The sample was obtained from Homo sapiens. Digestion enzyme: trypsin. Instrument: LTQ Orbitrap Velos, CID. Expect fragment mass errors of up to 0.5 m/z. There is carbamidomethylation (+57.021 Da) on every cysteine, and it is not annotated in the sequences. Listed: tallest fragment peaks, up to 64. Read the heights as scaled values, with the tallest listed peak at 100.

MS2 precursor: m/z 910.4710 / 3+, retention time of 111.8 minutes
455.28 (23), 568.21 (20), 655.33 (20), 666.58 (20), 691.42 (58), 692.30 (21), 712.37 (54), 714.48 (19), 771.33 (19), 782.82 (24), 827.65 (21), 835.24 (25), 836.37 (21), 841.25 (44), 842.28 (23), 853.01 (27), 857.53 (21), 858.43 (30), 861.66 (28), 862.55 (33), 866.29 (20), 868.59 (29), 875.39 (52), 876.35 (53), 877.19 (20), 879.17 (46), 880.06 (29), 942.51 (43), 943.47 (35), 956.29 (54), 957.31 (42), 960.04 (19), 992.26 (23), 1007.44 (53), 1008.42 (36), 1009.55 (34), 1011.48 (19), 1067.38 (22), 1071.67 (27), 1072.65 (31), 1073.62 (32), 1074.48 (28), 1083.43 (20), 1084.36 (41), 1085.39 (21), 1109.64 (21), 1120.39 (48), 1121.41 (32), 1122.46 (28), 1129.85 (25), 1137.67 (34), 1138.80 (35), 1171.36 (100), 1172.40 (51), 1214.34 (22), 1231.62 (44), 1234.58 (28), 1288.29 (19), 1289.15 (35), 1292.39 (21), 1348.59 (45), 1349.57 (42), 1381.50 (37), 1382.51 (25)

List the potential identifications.
K(+8.01)VVGQQDLMINNPLSQDEGSLWNK(+8.01) (0.99)

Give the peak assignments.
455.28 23 none
568.21 20 y4
655.33 20 y5
666.58 20 none
691.42 58 y12^2+
692.30 21 none
712.37 54 y6
714.48 19 b13-18^2+
771.33 19 none
782.82 24 none
827.65 21 none
835.24 25 none
836.37 21 none
841.25 44 y7
842.28 23 y7 iso1
853.01 27 none
857.53 21 none
858.43 30 none
861.66 28 y15^2+
862.55 33 none
866.29 20 none
868.59 29 none
875.39 52 none
876.35 53 b8
877.19 20 b8 iso1
879.17 46 none
880.06 29 none
942.51 43 none
943.47 35 none
956.29 54 y8
957.31 42 y8 iso1
960.04 19 none
992.26 23 none
1007.44 53 b9
1008.42 36 b9 iso1
1009.55 34 none
1011.48 19 none
1067.38 22 y9-17
1071.67 27 none
1072.65 31 none
1073.62 32 none
1074.48 28 none
1083.43 20 none
1084.36 41 y9
1085.39 21 y9 iso1
1109.64 21 none
1120.39 48 b10
1121.41 32 b10 iso1
1122.46 28 none
1129.85 25 none
1137.67 34 none
1138.80 35 none
1171.36 100 y10
1172.40 51 y10 iso1
1214.34 22 none
1231.62 44 none
1234.58 28 b11
1288.29 19 b23^2+ or y23-18^2+
1289.15 35 none
1292.39 21 none
1348.59 45 b12
1349.57 42 b12 iso1
1381.50 37 y12
1382.51 25 y12 iso1